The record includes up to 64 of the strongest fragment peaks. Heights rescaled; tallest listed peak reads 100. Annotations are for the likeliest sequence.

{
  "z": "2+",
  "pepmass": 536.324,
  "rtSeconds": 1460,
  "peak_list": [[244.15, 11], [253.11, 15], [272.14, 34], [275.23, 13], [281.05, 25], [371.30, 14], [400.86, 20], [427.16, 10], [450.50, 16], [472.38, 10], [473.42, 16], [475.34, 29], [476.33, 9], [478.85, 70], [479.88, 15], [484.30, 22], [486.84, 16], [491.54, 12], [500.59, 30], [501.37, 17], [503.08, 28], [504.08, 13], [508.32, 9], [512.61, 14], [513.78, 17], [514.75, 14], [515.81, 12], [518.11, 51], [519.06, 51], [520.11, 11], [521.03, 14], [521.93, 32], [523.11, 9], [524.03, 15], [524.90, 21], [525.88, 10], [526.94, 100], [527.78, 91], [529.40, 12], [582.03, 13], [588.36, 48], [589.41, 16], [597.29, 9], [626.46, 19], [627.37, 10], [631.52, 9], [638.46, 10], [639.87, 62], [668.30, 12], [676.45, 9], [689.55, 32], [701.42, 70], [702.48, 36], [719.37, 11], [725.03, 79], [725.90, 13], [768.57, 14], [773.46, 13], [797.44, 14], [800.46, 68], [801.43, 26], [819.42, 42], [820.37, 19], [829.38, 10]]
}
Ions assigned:
275.23,y(2) +KK
475.34,y(4) +AE
588.36,y(5) +I
701.42,y(6) +L
800.46,y(7) +V
400.86,y(7)^2
450.50,y(8)^2 +V
478.85,y(9)^2 +G
272.14,b(3) +DGV
371.30,b(4) +V
484.30,b(5) +L
597.29,b(6) +I
668.30,b(7) +A
797.44,b(8) +E
244.15,a(3)
476.33,y(4) isotope
589.41,y(5) isotope
702.48,y(6) isotope
801.43,y(7) isotope
Match: DGVVLIAEKK
Est. probability: 99%
Modified residues: none
Chemical formula: C48H86N12O15
Monoisotopic mass: 1070.6336 Da
Explained intensity: 34%
Bonds covered: 8 of 9
Species: Chlamydomonas reinhardtii
Order not shown by the fragments: none

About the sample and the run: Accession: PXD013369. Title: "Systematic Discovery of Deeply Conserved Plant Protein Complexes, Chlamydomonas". The biological material was derived from Chlamydomonas reinhardtii. Recorded for this sample: run type: fraction series; material: whole cells; fraction: 50. The proteins had been digested by trypsin. MS2 fragmentation method: CID. Fragment m/z values are accurate only to about 0.5.